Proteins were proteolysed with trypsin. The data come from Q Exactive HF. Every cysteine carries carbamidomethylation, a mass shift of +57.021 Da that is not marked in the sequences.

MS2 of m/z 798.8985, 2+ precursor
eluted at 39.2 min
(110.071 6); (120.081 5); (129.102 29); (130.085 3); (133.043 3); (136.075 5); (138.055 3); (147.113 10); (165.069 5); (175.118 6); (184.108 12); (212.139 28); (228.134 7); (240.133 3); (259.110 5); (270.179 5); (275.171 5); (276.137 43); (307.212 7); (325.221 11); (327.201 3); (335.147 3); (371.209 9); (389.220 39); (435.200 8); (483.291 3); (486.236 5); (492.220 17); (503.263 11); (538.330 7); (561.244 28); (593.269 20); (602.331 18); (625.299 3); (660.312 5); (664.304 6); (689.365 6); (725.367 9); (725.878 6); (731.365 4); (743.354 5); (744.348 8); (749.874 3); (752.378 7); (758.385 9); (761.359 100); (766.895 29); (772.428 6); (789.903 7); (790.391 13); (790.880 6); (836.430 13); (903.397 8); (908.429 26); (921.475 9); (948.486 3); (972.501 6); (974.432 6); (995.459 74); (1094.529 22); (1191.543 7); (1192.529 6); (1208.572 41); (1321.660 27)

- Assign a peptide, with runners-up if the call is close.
  M[Oxidation]KLNVSFPATGCQK
Confidence: high, 99%

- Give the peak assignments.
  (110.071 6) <?>; (120.081 5) <immonium F>; (129.102 29) <y1-H2O>; (130.085 3) <y1-NH3>; (133.043 3) <immonium C(cam)>; (136.075 5) <?>; (138.055 3) <?>; (147.113 10) <y1>; (165.069 5) <?>; (175.118 6) <?>; (184.108 12) <?>; (212.139 28) <b2-CH4SO>; (228.134 7) <int LN>; (240.133 3) <?>; (259.110 5) <b2-NH3>; (270.179 5) <?>; (275.171 5) <y2>; (276.137 43) <b2>; (307.212 7) <?>; (325.221 11) <b3-CH4SO>; (327.201 3) <int LNV>; (335.147 3) <?>; (371.209 9) <b3-H2O>; (389.220 39) <b3>; (435.200 8) <y3>; (483.291 3) <?>; (486.236 5) <b4-NH3>; (492.220 17) <y4>; (503.263 11) <b4>; (538.330 7) <b5-CH4SO>; (561.244 28) <?>; (593.269 20) <y5>; (602.331 18) <b5>; (625.299 3) <?>; (660.312 5) <?>; (664.304 6) <y6>; (689.365 6) <b6>; (725.367 9) <?>; (725.878 6) <?>; (731.365 4) <?>; (743.354 5) <y7-H2O>; (744.348 8) <?>; (749.874 3) <?>; (752.378 7) <?>; (758.385 9) <?>; (761.359 100) <y7>; (766.895 29) <prec-CH4SO²⁺>; (772.428 6) <b7-CH4SO>; (789.903 7) <?>; (790.391 13) <?>; (790.880 6) <?>; (836.430 13) <b7>; (903.397 8) <?>; (908.429 26) <y8>; (921.475 9) <?>; (948.486 3) <?>; (972.501 6) <?>; (974.432 6) <?>; (995.459 74) <y9>; (1094.529 22) <y10>; (1191.543 7) <y11-NH3>; (1192.529 6) <?>; (1208.572 41) <y11>; (1321.660 27) <y12>

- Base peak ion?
  The peak at m/z 761.359 belongs to y7, i.e. the last 7 residues (PATGCQK), charge 1+.

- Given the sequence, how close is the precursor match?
  That is an error of +1.5 ppm, since the calculated m/z is 798.8973.

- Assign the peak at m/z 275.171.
  The peak at m/z 275.171 is assigned to y2, which represents the last 2 residues (QK), charge 1+.